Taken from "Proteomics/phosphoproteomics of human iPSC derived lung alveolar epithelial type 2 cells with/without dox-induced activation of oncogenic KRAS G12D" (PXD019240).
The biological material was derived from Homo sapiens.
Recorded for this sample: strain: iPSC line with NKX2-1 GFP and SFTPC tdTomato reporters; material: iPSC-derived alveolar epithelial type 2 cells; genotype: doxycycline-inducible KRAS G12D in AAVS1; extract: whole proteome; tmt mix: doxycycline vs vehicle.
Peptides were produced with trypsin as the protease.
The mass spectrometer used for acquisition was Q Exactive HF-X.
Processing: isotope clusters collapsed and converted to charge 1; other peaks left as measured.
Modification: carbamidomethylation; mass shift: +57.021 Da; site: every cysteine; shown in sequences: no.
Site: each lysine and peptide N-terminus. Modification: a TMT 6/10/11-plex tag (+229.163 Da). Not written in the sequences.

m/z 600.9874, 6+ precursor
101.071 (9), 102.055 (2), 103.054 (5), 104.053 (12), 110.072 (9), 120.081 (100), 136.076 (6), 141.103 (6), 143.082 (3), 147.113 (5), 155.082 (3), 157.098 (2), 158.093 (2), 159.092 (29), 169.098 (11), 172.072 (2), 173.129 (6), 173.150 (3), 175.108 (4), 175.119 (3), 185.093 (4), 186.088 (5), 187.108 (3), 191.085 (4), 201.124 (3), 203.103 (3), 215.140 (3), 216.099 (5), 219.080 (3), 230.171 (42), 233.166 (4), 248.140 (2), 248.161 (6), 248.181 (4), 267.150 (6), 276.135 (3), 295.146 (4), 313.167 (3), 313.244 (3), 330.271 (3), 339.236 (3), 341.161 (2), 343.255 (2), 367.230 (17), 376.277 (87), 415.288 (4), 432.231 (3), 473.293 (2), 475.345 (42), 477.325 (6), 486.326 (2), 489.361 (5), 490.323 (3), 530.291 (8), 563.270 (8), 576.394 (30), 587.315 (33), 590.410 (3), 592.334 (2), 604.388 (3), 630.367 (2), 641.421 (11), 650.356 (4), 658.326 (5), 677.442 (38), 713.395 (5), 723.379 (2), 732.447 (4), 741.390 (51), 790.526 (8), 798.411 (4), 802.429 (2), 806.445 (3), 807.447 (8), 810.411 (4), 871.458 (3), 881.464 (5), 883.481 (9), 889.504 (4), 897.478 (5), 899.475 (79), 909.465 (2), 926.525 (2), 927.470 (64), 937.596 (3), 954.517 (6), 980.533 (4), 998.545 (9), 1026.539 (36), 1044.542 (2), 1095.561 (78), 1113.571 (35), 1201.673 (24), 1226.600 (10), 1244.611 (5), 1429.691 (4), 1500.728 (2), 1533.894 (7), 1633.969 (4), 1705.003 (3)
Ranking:
1) HYGPGWVSMANAGKDTNGSQFFITTVK, probability 0.99
Mods: only the fixed ones
Chemical formula: C155[13C]12H253N38[15N]3O45S
Explained intensity: 82%
Backbone bonds with an ion: 17 of 26
Organism: Homo sapiens
Order taken from the database: P4-G5, G13-F21
What each peak is: [(101.071, "Imm-Q"), (104.053, "Imm-M"), (110.072, "Imm-H"), (120.081, "Imm-F"), (136.076, "Imm-Y"), (155.082, "internal-GP"), (158.093, "internal-AN-28"), (159.092, "Imm-W"), (169.098, "internal-VS-18"), (172.072, "internal-NG"), (173.129, "internal-TV-28"), (175.108, "internal-TT-28"), (185.093, "internal-TT-18"), (186.088, "internal-AN"), (187.108, "internal-VS"), (191.085, "internal-SM-28"), (201.124, "internal-TV"), (203.103, "internal-TT"), (215.140, "internal-IT"), (216.099, "internal-TN"), (219.080, "internal-SM"), (230.171, "tag ion"), (248.140, "internal-QF-28"), (267.150, "internal-FF-28"), (276.135, "internal-QF"), (295.146, "internal-FF"), (341.161, "internal-PGW"), (367.230, "b1"), (376.277, "y1"), (415.288, "internal-GK"), (473.293, "internal-KD"), (475.345, "y2"), (486.326, "internal-AGK"), (530.291, "b2"), (576.394, "y3"), (587.315, "b3"), (658.326, "b10^2"), (677.442, "y4"), (713.395, "a5"), (723.379, "b5-18"), (741.390, "b5"), (790.526, "y5"), (899.475, "a6"), (909.465, "b6-18"), (927.470, "b6"), (937.596, "y6"), (998.545, "a7"), (1026.539, "b7"), (1095.561, "b8-18"), (1113.571, "b8"), (1226.600, "b9-18"), (1244.611, "b9"), (1429.691, "b11"), (1500.728, "b12")]